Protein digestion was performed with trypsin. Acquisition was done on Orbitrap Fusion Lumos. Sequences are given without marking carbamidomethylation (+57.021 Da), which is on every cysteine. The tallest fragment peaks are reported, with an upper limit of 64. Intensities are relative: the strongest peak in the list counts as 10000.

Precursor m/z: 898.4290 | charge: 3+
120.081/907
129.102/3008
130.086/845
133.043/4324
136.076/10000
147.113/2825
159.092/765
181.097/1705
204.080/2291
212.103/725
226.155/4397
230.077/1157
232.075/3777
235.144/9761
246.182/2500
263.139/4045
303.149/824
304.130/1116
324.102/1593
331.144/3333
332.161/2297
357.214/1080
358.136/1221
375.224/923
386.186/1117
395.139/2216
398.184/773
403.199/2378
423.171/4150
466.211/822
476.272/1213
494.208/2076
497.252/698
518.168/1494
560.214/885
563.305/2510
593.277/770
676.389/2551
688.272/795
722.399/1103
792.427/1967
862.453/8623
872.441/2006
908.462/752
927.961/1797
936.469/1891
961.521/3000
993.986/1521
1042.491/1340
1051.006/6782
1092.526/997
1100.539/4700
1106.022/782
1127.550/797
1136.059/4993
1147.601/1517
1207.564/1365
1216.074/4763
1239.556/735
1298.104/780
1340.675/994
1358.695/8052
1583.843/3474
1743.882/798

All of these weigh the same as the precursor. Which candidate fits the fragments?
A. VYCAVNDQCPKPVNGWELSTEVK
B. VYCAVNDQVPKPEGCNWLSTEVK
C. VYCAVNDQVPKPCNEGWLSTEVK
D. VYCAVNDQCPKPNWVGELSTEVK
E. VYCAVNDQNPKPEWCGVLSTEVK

D
The number of matched b and y ions is 21 for A, 19 for B, 19 for C, 24 for D and 18 for E.

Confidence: high
Ions assigned: 147.113 [y1] | 246.182 [y2] | 375.224 [y3] | 476.272 [y4] | 563.305 [y5] | 676.389 [y6] | 862.453 [y8] | 961.521 [y9] | 1147.601 [y10] | 1358.695 [y12] | 1583.843 [y14] | 792.427 [y14++] | 1743.882 [y15] | 872.441 [y15++] | 936.469 [y16++] | 993.986 [y17++] | 1051.006 [y18++] | 1100.539 [y19++] | 1136.059 [y20++] | 1216.074 [y21++] | 263.139 [b2] | 423.171 [b3] | 494.208 [b4] | 593.277 [b5] | 129.102 [y1-H2O] | 130.086 [y1-NH3] | 357.214 [y3-H2O] | 1340.675 [y12-H2O] | 927.961 [y16-NH3++] | 1042.491 [y18-NH3++] | 1127.550 [y20-NH3++] | 1207.564 [y21-NH3++] | 235.144 [a2] | 466.211 [a4] | 204.080 [int. CA-CO] | 212.103 [int. PN] | 226.155 [int. PK] | 230.077 [int. ND] | 232.075 [int. CA] | 324.102 [int. YC] | 331.144 [int. CAV] | 358.136 [int. NDQ] | 386.186 [int. CPK] | 395.139 [int. YCA] | 398.184 [int. PNW] | 497.252 [int. PNWV] | 518.168 [int. NDQC] | 722.399 [int. PKPNWV] | 133.043 [C(cam) immonium] | 136.076 [Y immonium] | 159.092 [W immonium]